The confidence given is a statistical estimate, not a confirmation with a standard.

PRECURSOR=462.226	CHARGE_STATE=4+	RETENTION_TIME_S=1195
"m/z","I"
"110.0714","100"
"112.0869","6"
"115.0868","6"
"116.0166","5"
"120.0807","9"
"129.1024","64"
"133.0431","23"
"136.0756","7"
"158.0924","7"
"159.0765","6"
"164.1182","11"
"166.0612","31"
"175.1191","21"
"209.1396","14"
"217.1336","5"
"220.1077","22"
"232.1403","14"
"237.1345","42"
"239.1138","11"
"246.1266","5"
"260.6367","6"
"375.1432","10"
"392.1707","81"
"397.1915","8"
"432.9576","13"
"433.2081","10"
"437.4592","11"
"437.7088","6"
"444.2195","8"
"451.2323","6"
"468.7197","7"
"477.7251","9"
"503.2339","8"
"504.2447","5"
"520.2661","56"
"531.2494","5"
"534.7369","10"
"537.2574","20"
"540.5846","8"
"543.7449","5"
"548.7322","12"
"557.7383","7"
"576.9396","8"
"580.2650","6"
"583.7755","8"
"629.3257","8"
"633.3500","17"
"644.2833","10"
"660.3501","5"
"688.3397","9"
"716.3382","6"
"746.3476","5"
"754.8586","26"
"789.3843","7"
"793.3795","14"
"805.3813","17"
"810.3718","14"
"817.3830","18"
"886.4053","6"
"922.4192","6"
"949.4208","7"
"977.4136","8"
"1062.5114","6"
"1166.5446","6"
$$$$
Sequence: VHTGERPFEC[Carbamidomethyl]LKC[Carbamidomethyl]GR (secure, 99%)
PTMs: carbamidomethylation on C10 and carbamidomethylation on C13; Formula: C77H124N26O23S2; Theoretical neutral mass: 1844.8774 Da; Explained intensity: 60%; Neutral mass: 1844.875 Da; Residues whose order the peaks leave open: G4-R6, P7-F8
Matched peaks:
m/z 110.0714: Imm-H
m/z 112.0869: Imm-R-17
m/z 120.0807: Imm-F
m/z 133.0431: Imm-C(cam)
m/z 158.0924: y1-17
m/z 159.0765: TG internal
m/z 175.1191: y1
m/z 209.1396: a2
m/z 232.1403: y2
m/z 237.1345: b2
m/z 239.1138: HT internal
m/z 260.6367: y4^2+
m/z 375.1432: y3-17
m/z 392.1707: y3
m/z 397.1915: y6^2+
m/z 437.4592: y14^4+
m/z 437.7088: y14^4+ iso1
m/z 444.2195: TGER internal
m/z 503.2339: y4-17
m/z 520.2661: y4
m/z 537.2574: y13^3+
m/z 583.7755: y9^2+
m/z 633.3500: y5
m/z 746.3476: y12-17^2+
m/z 754.8586: y12^2+
m/z 793.3795: y6
m/z 805.3813: y13^2+
m/z 922.4192: y7
m/z 1166.5446: y9

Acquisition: Fragmentation technique: HCD. These are synthetic peptides, not a digest.